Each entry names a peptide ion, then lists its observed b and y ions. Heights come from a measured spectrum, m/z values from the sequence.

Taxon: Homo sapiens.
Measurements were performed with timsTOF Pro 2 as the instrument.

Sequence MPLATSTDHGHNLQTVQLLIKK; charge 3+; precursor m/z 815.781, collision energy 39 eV
574.761: 1.00 <b11²⁺>
413.222: 0.98 <b4>
1017.061: 0.95 <y18²⁺>
966.537: 0.93 <y17²⁺>
817.376: 0.89 <b8>
275.208: 0.85 <y2>
1052.579: 0.79 <y19²⁺>
942.635: 0.75 <y8>
814.983: 0.74 <y14²⁺>
514.269: 0.67 <b5>
342.185: 0.63 <b3>
972.983: 0.57 <b18²⁺>
614.460: 0.53 <y5>
1491.901: 0.51 <y13>
1109.121: 0.50 <y20²⁺>
601.301: 0.42 <b6>
841.587: 0.40 <y7>
1157.647: 0.28 <y21²⁺>
742.519: 0.23 <y6>
229.101: 0.19 <b2>
1070.693: 0.18 <y9>
1503.701: 0.05 <b14>

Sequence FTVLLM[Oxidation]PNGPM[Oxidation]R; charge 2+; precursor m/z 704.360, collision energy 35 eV
687.324: 1.00 <y6>
834.360: 0.74 <y7>
721.395: 0.53 <b6>
461.276: 0.49 <b4>
590.271: 0.48 <y5>
419.207: 0.39 <y3>
348.192: 0.37 <b3>
1233.601: 0.34 <b11>
574.360: 0.32 <b5>
1159.596: 0.31 <y10>
1060.528: 0.29 <y9>
947.444: 0.24 <y8>
1260.644: 0.23 <y11>
818.448: 0.19 <b7>

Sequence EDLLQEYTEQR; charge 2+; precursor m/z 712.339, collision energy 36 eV
696.331: 1.00 <y5>
825.374: 0.82 <y6>
303.178: 0.66 <y2>
358.161: 0.56 <b3>
891.409: 0.50 <b7>
1066.516: 0.46 <y8>
533.268: 0.43 <y4>
953.432: 0.41 <y7>
432.220: 0.41 <y3>
599.304: 0.36 <b5>
471.245: 0.32 <b4>
728.346: 0.29 <b6>

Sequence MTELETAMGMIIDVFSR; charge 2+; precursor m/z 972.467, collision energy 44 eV
623.315: 1.00 <y5>
362.138: 0.79 <b3>
907.390: 0.66 <b8>
604.265: 0.61 <b5>
508.288: 0.58 <y4>
1037.545: 0.55 <y9>
1340.670: 0.54 <y12>
1239.622: 0.50 <y11>
849.483: 0.48 <y7>
409.219: 0.11 <y3>
1095.452: 0.08 <b10>